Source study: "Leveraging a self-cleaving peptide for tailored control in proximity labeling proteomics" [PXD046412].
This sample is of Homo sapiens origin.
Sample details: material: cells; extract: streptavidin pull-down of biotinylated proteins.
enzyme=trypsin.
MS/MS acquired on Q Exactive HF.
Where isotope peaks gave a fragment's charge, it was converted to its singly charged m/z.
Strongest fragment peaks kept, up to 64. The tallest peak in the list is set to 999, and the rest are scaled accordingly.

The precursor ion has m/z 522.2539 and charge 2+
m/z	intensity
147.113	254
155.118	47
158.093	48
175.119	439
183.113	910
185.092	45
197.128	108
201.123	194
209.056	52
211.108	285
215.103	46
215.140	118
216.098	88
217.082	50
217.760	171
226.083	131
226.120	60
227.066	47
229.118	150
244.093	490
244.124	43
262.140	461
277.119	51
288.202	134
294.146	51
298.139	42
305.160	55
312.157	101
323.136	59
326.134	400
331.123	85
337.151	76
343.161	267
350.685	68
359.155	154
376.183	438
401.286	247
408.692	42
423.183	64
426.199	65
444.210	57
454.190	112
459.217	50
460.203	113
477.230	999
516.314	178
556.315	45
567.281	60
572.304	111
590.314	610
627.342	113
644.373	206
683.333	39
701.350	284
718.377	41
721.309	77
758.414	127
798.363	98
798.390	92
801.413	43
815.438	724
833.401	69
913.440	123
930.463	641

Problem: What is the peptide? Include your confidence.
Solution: (-17.03)-QVDQLTNDK [almost certain]

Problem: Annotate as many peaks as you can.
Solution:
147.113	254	y1
155.118	47	unassigned
158.093	48	unassigned
175.119	439	unassigned
183.113	910	a2
185.092	45	unassigned
197.128	108	int. LT-H2O
201.123	194	unassigned
209.056	52	unassigned
211.108	285	b2
215.103	46	int. VD
215.140	118	int. LT
216.098	88	int. TN
217.082	50	unassigned
217.760	171	unassigned
226.083	131	unassigned
226.120	60	unassigned
227.066	47	unassigned
229.118	150	unassigned
244.093	490	int. DQ
244.124	43	unassigned
262.140	461	y2
277.119	51	unassigned
288.202	134	unassigned
294.146	51	unassigned
298.139	42	a3
305.160	55	unassigned
312.157	101	unassigned
323.136	59	unassigned
326.134	400	b3
331.123	85	int. TND
337.151	76	unassigned
343.161	267	int. VDQ
350.685	68	y6-H2O++
359.155	154	y3-NH3
376.183	438	y3
401.286	247	unassigned
408.692	42	y7-NH3++
423.183	64	unassigned
426.199	65	a4
444.210	57	int. LTND
454.190	112	b4
459.217	50	y4-H2O
460.203	113	y4-NH3
477.230	999	y4
516.314	178	unassigned
556.315	45	unassigned
567.281	60	b5
572.304	111	y5-H2O
590.314	610	y5
627.342	113	unassigned
644.373	206	unassigned
683.333	39	unassigned
701.350	284	y6-NH3
718.377	41	y6
721.309	77	unassigned
758.414	127	unassigned
798.363	98	unassigned
798.390	92	unassigned
801.413	43	unassigned
815.438	724	unassigned
833.401	69	y7
913.440	123	unassigned
930.463	641	unassigned

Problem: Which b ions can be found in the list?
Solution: b2, b3, b4 and b5.

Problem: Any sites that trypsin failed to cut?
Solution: No site was missed.